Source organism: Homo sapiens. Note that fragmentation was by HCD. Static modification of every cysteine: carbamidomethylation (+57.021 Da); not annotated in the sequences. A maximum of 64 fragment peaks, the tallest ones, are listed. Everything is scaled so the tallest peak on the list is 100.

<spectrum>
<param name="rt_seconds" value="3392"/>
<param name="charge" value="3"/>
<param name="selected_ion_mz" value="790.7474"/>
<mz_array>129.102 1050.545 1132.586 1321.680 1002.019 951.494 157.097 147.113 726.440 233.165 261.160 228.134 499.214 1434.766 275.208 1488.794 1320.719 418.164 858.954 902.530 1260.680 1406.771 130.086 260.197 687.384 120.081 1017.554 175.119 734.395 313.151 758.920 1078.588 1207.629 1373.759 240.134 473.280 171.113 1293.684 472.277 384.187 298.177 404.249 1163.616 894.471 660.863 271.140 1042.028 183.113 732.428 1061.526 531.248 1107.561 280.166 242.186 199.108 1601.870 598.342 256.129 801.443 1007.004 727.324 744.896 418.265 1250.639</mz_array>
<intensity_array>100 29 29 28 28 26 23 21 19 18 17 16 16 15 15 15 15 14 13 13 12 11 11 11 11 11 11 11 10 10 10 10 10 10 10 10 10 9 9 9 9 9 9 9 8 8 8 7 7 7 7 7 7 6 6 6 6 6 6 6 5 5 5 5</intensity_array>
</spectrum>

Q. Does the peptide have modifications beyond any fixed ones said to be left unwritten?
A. Yes, report carbamylation on the N-terminus.

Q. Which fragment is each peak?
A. {"y1 +K": 147.113, "y2 +K": 275.208, "y3 +E": 404.249, "y6 +NTL": 732.428, "y8 +LG": 902.530, "y9 +D": 1017.554, "y10 +D": 1132.586, "y11 +K": 1260.680, "y12 +L": 1373.759, "y12^2": 687.384, "y13 +D": 1488.794, "y13^2": 744.896, "y14 +I": 1601.870, "y14^2": 801.443, "y15^2 +D": 858.954, "y16^2 +A": 894.471, "y17^2 +N": 951.494, "y18^2 +T": 1002.019, "y19^2 +P": 1050.545, "y20^2 +N": 1107.561, "b1 +(carb)-I": 157.097, "b2 +N": 271.140, "y1-NH3": 130.086, "y19-NH3^2": 1042.028, "a1": 129.102, "int. LG": 171.113, "int. PT": 199.108, "int. LK": 242.186, "int. NPT": 313.151, "int. PTNA": 384.187, "int. TLEK": 472.277, "int. PTNAD": 499.214}

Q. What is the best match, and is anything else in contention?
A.
* (carb)-INPTNADIDLKDDLGNTLEKK | 99%